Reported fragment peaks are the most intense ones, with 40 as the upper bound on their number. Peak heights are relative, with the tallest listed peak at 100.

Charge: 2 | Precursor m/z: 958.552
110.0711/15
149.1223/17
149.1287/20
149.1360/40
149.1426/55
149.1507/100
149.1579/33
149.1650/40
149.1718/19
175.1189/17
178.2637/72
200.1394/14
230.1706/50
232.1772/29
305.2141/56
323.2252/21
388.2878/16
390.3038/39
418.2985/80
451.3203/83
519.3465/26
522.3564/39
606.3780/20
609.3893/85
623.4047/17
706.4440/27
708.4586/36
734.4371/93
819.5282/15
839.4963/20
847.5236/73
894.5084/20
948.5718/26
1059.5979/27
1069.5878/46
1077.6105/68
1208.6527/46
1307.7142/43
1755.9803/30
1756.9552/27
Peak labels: 305.2141: cleaved tag, 390.3038: a1, 418.2985: b1, 451.3203: y1, 519.3465: b2, 522.3564: y2, 606.3780: b3, 609.3893: y3, 706.4440: a4, 708.4586: y4, 734.4371: b4, 819.5282: a5, 839.4963: y5, 847.5236: b5, 948.5718: b6, 1059.5979: b7-H2O, 1069.5878: y7, 1077.6105: b7, 1208.6527: b8, 1307.7142: b9
Proposed peptide: (tmtpro)-LTSQITEMVSAK(tmtpro) (90%)
PTMs: a TMTpro tag on the N-terminus and a TMTpro tag on K12
Chemical formula: C71[13C]14H148N16[15N]4O26S
Explained intensity: 59%
Cleavages seen: 11 of 11
From protein: Obscurin (Obscn, A2AAJ9)
Organism: Mus musculus
Neutral mass: 1915.089 Da
Order not shown by the fragments: none

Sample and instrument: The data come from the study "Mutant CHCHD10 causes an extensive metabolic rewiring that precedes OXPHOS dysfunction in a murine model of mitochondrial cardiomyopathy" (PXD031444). This one is from Mus musculus. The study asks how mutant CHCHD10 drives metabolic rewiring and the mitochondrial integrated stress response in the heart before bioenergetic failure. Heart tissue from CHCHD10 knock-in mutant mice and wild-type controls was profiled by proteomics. Conditions of this sample: material: heart. Cleaved with trypsin. Run on Orbitrap Fusion Lumos, fragmented with HCD.